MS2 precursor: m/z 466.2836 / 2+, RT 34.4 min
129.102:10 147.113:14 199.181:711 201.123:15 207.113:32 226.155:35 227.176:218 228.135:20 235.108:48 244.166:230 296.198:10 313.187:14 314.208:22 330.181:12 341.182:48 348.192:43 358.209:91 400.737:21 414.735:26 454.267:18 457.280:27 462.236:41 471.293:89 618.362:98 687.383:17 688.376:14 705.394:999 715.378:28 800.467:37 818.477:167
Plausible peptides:
1) LLSFLNPK (0.99)
Chemical formula: C45H74N10O11; Theoretical neutral mass: 930.5539 Da; Explained intensity: 97%; Backbone bonds with an ion: 7 of 7; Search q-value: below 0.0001; Protein match: peptidoglycan glycosyltransferase (mrdB, A0A0D8FYX0); Taxon: Ferrimicrobium acidiphilum; Neutral mass: 930.553 Da; Residues whose order the peaks leave open: none
What each peak is: 129.102 (y1-H2O+), 147.113 (y1+), 199.181 (a2+), 201.123 (int. LS), 207.113 (int. SF-CO), 226.155 (y2-H2O+), 227.176 (b2+), 228.135 (int. LN), 235.108 (int. SF), 244.166 (y2+), 296.198 (b3-H2O+), 314.208 (b3+), 330.181 (int. LSF-H2O), 341.182 (y3-NH3+), 348.192 (int. LSF), 358.209 (y3+), 400.737 (y7-H2O++), 454.267 (y4-NH3+), 457.280 (prec-H2O++), 462.236 (int. SFLN), 471.293 (y4+), 618.362 (y5+), 687.383 (y6-H2O+), 705.394 (y6+), 800.467 (y7-H2O+), 818.477 (y7+)

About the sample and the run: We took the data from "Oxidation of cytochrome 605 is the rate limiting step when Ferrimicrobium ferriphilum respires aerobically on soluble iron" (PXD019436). Species sampled: Ferrimicrobium acidiphilum DSM 19497. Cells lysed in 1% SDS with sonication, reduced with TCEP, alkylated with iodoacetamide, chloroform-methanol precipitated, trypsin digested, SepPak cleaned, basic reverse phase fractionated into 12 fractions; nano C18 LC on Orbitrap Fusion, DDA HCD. Recorded for this sample: strain: DSM 19497; material: cells. Proteolysis was carried out with trypsin. MS/MS on Orbitrap Fusion, fragmentation by HCD.